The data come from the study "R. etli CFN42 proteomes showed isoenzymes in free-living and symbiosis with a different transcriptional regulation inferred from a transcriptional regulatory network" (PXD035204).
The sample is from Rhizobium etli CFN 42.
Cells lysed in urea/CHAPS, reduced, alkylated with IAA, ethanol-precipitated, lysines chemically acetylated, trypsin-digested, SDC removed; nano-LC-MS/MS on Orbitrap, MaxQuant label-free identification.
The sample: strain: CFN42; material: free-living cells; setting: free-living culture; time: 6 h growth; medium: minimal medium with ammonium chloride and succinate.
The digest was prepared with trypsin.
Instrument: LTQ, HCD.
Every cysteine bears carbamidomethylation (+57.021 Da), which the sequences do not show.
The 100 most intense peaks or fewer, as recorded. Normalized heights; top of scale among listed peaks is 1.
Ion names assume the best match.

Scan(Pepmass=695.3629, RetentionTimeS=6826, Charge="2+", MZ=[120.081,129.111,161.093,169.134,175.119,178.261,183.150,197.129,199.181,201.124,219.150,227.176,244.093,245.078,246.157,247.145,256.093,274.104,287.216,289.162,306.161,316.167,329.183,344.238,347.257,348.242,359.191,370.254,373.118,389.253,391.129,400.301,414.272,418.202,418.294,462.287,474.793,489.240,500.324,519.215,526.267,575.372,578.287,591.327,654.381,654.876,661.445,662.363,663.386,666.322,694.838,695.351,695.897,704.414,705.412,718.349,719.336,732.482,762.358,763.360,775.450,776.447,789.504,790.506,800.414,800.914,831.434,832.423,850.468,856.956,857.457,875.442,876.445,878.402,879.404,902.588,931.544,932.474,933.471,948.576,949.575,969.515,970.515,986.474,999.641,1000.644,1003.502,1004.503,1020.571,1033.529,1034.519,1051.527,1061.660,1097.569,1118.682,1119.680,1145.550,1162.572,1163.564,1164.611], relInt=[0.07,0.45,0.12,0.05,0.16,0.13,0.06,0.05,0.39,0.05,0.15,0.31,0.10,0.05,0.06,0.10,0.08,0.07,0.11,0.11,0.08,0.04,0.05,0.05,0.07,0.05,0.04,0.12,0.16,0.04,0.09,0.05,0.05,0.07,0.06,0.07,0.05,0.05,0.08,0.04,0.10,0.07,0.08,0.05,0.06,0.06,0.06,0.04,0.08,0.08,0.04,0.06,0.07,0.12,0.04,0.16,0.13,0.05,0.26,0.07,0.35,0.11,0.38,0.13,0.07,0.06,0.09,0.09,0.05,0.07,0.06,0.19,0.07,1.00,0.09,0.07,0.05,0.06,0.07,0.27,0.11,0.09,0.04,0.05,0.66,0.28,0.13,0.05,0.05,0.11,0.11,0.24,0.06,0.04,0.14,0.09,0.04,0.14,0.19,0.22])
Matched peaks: 175.119 y1+ +R, 289.162 y2+ +N, 519.215 y4+ +N(+0.98)D, 719.336 y6+ +SI, 832.423 y7+ +I, 933.471 y8+ +T, 1034.519 y9+ +T, 1163.564 y10+ +E, 227.176 b2+ +LI, 1145.550 y10-H2O+, 969.515 b9-NH3+, 199.181 a2+, 970.515 b9-NH3+ 13C
Best candidate: LIETTISIN(+0.98)DNR
Est. probability: 80%
Alternatives: LIETTISINDN(+0.98)R (confidence 10%)
Species: Rhizobium etli
Measured neutral mass: 1388.711 Da